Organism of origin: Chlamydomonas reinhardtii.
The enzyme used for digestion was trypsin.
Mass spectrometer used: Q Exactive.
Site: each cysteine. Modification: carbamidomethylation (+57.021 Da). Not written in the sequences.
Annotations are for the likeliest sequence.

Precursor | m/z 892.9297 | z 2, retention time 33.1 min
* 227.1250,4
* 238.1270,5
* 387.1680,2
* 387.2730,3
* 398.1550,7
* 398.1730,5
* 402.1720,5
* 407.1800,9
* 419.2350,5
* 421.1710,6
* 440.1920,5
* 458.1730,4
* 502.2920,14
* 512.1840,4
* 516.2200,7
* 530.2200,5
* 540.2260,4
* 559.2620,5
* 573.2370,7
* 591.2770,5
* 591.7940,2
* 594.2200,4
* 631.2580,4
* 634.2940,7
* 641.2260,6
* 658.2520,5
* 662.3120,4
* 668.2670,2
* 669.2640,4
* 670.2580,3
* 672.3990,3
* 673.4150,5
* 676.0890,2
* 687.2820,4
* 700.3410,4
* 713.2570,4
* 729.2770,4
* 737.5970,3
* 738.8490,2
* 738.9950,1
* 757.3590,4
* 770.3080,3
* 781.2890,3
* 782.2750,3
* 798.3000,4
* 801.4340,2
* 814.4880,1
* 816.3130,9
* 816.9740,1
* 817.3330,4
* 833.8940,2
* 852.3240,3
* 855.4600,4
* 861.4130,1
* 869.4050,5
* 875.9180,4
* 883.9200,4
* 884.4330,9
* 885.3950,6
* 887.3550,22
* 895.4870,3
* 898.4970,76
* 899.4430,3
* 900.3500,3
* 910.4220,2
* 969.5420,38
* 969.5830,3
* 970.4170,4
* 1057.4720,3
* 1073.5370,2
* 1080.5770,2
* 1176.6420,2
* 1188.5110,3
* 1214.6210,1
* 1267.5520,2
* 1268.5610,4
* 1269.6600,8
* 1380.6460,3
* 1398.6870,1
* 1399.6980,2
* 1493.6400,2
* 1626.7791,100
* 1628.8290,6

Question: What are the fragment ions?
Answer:
m/z 387.27: y3+
m/z 502.29: y4+
m/z 672.40: y6+
m/z 801.43: y7+
m/z 898.50: y8+
m/z 969.54: y9+
m/z 1269.66: y12+
m/z 1398.69: y13+
m/z 1626.78: y15+
m/z 387.17: b4+
m/z 516.22: b5+
m/z 573.24: b6+
m/z 687.28: b7+
m/z 816.31: b8+
m/z 887.36: b9+
m/z 1080.58: y10-H2O+
m/z 669.26: b7-H2O+
m/z 670.26: b7-NH3+
m/z 798.30: b8-H2O+
m/z 1493.64: b15-H2O+
m/z 883.92: p-H2O++
m/z 658.25: internal PMEGNE
m/z 1399.70: y13+ 13C

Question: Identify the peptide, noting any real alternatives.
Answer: GTPMEGNEAPEGIDLVR
Certainty: 0.99
Also possible: none found

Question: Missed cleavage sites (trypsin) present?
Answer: No.

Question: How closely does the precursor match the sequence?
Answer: From the calculated m/z, 892.9278, an error of +2.1 ppm follows.

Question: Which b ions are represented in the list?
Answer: b4, b5, b6, b7, b8 and b9.